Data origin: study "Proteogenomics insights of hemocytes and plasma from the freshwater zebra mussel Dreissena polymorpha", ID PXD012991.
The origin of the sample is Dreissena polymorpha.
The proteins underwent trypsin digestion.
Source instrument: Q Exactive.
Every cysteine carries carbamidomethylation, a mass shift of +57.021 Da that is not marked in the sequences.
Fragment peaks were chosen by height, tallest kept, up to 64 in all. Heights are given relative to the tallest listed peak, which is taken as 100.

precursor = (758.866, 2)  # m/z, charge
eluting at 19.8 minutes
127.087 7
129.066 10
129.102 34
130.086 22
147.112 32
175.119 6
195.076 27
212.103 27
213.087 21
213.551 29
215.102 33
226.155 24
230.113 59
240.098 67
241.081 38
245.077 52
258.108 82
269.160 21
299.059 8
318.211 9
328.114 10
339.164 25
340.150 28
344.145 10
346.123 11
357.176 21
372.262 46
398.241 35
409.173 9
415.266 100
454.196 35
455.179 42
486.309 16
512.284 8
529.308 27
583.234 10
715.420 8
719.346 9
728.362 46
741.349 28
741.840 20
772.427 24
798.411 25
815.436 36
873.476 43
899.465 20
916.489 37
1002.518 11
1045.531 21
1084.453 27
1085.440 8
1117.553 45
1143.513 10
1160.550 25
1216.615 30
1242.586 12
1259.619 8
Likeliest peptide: QEVDETGTQNPK(carb)K [90%]
Modifications: carbamylation on K12 | Chemical formula: C61H101N19O26 | Calculated mass: 1515.7165 Da | Share of listed intensity explained: 68% | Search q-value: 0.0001 | From protein: Class II aldolase/adducin N-terminal domain-containing protein (DPMN_165753, A0A9D4ITJ5) | Taxon: Dreissena polymorpha | Observed mass: 1515.717 Da | Order not shown by the fragments: Q1-E2, G7-Q9
Peak labels: 129.10 = y1-H2O | 130.09 = y1-NH3 | 147.11 = y1 | 212.10 = int. NP | 215.10 = int. VD | 230.11 = a2 | 240.10 = b2-H2O | 241.08 = b2-NH3 | 245.08 = int. DE | 258.11 = b2 | 269.16 = int. PK(carb) | 318.21 = y2 | 328.11 = int. DET-H2O | 339.16 = b3-H2O | 340.15 = b3-NH3 | 344.15 = int. EVD | 346.12 = int. DET | 357.18 = b3 | 398.24 = y3-NH3 | 415.27 = y3 | 454.20 = b4-H2O | 455.18 = b4-NH3 | 512.28 = y4-NH3 | 529.31 = y4 | 583.23 = b5-H2O | 798.41 = y7-NH3 | 815.44 = y7 | 916.49 = y8 | 1045.53 = y9 | 1084.45 = b10-H2O | 1085.44 = b10-NH3 | 1160.55 = y10 | 1242.59 = y11-NH3 | 1259.62 = y11